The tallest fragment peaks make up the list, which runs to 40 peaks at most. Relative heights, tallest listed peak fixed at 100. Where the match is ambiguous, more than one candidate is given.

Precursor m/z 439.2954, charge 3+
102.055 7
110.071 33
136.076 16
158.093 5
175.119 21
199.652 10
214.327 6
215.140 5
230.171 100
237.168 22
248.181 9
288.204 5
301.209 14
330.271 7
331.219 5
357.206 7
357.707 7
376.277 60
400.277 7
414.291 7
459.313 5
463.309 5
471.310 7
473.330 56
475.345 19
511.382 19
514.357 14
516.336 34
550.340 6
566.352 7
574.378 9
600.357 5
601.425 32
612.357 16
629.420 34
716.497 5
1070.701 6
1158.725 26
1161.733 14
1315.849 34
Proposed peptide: K[+229.1629]TGLITPK[+229.1629] 85%
Molecular formula: C55[13C]8H112N12[15N]2O15; Calculated mass: 1314.8641 Da; Explained intensity: 51%; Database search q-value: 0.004; Organism: Homo sapiens; Precursor neutral mass: 1314.864 Da
Interpreted peaks: 230.171 [cleaved tag], 237.168 [y(2)++], 330.271 [a(1)+], 376.277 [y(1)+], 459.313 [b(2)+], 473.330 [y(2)+], 516.336 [b(3)+], 574.378 [y(3)+], 601.425 [a(4)+], 629.420 [b(4)+]

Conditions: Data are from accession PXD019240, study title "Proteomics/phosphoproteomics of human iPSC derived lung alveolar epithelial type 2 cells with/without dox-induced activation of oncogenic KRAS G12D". Organism of origin: Homo sapiens. enzyme=trypsin. The instrument used was Q Exactive HF-X. Fragments with a clear isotope pattern were recalculated as singly charged ions.